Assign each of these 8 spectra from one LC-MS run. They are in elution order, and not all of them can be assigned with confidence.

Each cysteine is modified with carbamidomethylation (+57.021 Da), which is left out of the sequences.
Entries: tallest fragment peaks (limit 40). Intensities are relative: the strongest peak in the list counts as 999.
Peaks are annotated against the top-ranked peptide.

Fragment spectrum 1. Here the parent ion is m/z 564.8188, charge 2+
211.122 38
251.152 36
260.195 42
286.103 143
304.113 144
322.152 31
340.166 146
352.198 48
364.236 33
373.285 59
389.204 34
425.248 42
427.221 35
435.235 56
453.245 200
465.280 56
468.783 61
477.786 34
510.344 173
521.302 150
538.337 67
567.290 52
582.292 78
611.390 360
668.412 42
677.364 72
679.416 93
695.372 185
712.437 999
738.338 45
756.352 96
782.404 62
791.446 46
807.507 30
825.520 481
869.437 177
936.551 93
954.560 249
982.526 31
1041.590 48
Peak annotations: 260.195 -> y_2; 373.285 -> y_3; 510.344 -> y_4; 611.390 -> y_5; 712.437 -> y_6; 825.520 -> y_7; 954.560 -> y_8; 477.786 -> y_8++; 1041.590 -> y_9; 521.302 -> y_9++; 304.113 -> b_3; 756.352 -> b_7; 869.437 -> b_8; 982.526 -> b_9; 807.507 -> y_7-H2O; 936.551 -> y_8-H2O; 468.783 -> y_8-H2O++; 286.103 -> b_3-H2O; 738.338 -> b_7-H2O; 251.152 -> internal HL; 352.198 -> internal THL; 364.236 -> internal HLI; 453.245 -> internal ITTH; 465.280 -> internal THLI
Candidate: SSEITTHLIK, 0.99

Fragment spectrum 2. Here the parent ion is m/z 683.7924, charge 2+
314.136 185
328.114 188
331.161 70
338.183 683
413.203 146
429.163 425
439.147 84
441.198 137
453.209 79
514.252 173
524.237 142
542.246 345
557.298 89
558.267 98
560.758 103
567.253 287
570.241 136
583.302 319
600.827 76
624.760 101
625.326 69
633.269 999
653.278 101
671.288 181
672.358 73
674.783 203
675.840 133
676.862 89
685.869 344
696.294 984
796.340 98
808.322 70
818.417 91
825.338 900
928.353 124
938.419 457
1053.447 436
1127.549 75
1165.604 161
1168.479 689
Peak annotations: no assignments
Candidate: unassigned

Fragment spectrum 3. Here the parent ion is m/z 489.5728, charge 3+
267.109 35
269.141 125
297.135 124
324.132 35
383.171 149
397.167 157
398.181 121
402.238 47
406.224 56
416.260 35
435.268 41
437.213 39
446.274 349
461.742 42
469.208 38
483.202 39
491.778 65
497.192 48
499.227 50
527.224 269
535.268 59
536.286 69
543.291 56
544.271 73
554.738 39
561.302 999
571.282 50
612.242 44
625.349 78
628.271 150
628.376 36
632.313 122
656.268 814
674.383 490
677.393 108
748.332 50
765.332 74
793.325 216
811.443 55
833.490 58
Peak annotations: 446.274 -> y_4; 561.302 -> y_5; 674.383 -> y_6; 811.443 -> y_7; 406.224 -> y_7++; 535.268 -> y_9++; 398.181 -> b_3; 527.224 -> b_4; 656.268 -> b_5; 793.325 -> b_6; 397.167 -> b_6++; 554.738 -> b_9++; 543.291 -> y_5-H2O; 544.271 -> y_5-NH3; 461.742 -> y_8-H2O++; 297.135 -> b_2-H2O; 499.227 -> a_4; 628.271 -> a_5; 765.332 -> a_6; 267.109 -> internal EH
Candidate: QWT(-h2o)EEHIDSIAR, 0.45 / QWTEE(-h2o)HIDSIAR, 0.40

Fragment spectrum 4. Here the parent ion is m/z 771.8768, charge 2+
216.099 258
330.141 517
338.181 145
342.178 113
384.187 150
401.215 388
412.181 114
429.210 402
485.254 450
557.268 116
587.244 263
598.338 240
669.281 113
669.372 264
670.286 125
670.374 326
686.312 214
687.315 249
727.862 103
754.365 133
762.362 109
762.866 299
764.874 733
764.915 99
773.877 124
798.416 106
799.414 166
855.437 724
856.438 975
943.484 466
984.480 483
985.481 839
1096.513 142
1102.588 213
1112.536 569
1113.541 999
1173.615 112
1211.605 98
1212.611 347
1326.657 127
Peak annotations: 338.181 -> y_2; 485.254 -> y_3; 598.338 -> y_4; 669.372 -> y_5; 798.416 -> y_6; 855.437 -> y_7; 984.480 -> y_8; 1112.536 -> y_9; 1211.605 -> y_10; 412.181 -> b_4-H2O; 669.281 -> b_6-H2O; 762.362 -> precursor-H2O++; 342.178 -> internal NVQ; 670.286 -> b_6-H2O isotope; 670.374 -> y_5 isotope; 762.866 -> precursor-H2O++ isotope; 799.414 -> y_6 isotope; 856.438 -> y_7 isotope; 985.481 -> y_8 isotope; 1113.541 -> y_9 isotope; 1212.611 -> y_10 isotope
Candidate: SENVQEGEAIFYR as its M+1 isotope, 0.90

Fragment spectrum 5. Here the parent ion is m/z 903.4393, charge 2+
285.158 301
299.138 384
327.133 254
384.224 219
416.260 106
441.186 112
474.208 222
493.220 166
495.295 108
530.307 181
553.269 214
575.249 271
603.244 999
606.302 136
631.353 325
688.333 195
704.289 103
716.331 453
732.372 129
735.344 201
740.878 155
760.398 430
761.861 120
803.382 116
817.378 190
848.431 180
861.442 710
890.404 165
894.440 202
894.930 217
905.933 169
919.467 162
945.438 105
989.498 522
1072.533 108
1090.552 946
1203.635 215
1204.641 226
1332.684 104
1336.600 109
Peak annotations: 416.260 -> y_4; 530.307 -> y_5; 1072.533 -> y_10; 327.133 -> b_2; 299.138 -> a_2
Candidate: YYYEITQTDPNGIAR as its M+2 isotope, 0.55

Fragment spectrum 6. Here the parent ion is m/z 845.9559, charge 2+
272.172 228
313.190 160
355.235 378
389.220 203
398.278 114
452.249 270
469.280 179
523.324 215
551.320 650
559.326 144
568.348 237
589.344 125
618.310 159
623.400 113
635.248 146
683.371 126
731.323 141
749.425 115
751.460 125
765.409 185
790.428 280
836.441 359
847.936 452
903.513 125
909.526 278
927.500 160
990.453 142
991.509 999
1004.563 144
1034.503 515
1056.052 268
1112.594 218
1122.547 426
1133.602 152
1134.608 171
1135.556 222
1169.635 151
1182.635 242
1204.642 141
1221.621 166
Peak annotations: 765.409 -> y_6; 991.509 -> y_8; 1122.547 -> y_9; 1221.621 -> y_10; 355.235 -> b_3; 469.280 -> b_4; 568.348 -> b_5; 452.249 -> b_4-NH3; 551.320 -> b_5-NH3; 836.441 -> precursor-H2O++
Candidate: QLLNVMPEYNILDK as its M+1 isotope, 0.85

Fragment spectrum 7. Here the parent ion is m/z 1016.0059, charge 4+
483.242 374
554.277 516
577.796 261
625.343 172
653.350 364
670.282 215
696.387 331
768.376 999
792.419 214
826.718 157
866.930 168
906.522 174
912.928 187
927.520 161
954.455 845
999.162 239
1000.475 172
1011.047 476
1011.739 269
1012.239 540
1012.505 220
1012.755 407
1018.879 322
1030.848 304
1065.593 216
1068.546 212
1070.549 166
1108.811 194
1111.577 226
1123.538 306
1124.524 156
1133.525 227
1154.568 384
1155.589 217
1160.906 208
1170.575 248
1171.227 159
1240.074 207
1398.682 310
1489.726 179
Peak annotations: 483.242 -> y_4; 554.277 -> y_5; 653.350 -> y_6; 768.376 -> y_7; 954.455 -> y_8; 1154.568 -> y_10; 577.796 -> y_10++; 625.343 -> b_6; 696.387 -> b_7; 906.522 -> b_9; 792.419 -> b_15++; 912.928 -> y_18-NH3++; 1489.726 -> y_28-H2O++
Candidate: LFVGHAAPISALCFVGNDHLVSGSNDGGLSIWDVANGHR as its M+1 isotope, 0.75 / LFVGHAAPISALCFVGNDHLVSGSN(deam)DGGLSIWDVANGHR, 0.05 / LFVGHAAPISALCFVGN(deam)DHLVSGSNDGGLSIWDVANGHR, 0.05

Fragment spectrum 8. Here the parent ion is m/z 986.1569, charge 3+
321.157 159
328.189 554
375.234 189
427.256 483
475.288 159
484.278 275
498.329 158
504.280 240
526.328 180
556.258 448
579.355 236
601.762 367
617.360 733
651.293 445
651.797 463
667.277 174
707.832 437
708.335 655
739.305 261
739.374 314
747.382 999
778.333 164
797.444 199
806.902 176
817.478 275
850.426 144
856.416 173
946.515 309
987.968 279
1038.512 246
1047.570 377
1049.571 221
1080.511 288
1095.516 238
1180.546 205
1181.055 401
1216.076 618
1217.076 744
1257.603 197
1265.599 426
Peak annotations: 504.280 -> y_4; 617.360 -> y_5; 817.478 -> y_7; 946.515 -> y_8; 1047.570 -> y_9; 747.382 -> y_13++; 1080.511 -> y_18++; 1180.546 -> y_20++; 1216.076 -> y_21++; 1265.599 -> y_22++; 328.189 -> b_3; 427.256 -> b_4; 526.328 -> b_5; 797.444 -> b_8; 579.355 -> b_6-H2O; 498.329 -> a_5; 1181.055 -> y_20++ isotope
Candidate: VIDVVAAEMDKYEPGEYTETVLE(me)SVR, 0.25 / VIDVVAAEMDKYEPGEYTETVLESVR(me), 0.10

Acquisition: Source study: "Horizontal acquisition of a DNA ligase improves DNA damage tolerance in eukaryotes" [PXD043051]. Species sampled: Adineta vaga. The sample: material: whole animal soluble protein extract. enzyme=trypsin. Measurements were performed with timsTOF Pro as the instrument.